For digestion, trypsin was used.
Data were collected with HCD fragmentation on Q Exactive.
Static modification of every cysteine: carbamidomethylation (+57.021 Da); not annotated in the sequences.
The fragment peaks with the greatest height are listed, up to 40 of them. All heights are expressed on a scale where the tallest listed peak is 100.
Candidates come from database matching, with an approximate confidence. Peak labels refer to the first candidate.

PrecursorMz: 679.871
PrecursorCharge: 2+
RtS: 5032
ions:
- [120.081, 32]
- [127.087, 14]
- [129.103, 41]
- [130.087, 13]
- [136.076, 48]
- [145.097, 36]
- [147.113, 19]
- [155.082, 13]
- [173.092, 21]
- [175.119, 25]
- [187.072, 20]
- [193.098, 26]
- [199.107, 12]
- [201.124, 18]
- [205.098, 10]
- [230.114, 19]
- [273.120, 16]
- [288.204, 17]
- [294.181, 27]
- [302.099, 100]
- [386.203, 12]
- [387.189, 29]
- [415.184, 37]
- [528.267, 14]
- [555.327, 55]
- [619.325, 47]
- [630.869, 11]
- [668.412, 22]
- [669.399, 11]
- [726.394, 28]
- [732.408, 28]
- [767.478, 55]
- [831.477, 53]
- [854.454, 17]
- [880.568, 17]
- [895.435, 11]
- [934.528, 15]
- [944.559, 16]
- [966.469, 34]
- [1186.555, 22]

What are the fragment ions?
y_1 +R at 175.12 | y_5 at 619.33 | y_6 +I at 732.41 | y_7 +V at 831.48 | y_8 +I at 944.56 | b_2 +AD at 187.07 | b_3 +D at 302.10 | b_4 +L at 415.18 | b_5 +I at 528.27 | y_5-CH4SO at 555.33 | y_6-CH4SO at 668.41 | y_7-CH4SO at 767.48 | y_8-CH4SO at 880.57 | a_4 at 387.19

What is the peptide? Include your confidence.
ADDLIVIPVM(+15.99)TR (0.99)

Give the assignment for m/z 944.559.
For m/z 944.559, the assignment is y_8: the last 8 residues (IVIPVMTR), charge 1+.

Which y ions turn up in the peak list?
y1, y5, y6, y7 and y8.

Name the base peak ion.
That peak, m/z 302.099, is b_3: the first 3 residues (ADD), charge 1+.

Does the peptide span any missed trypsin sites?
Missed sites: 0.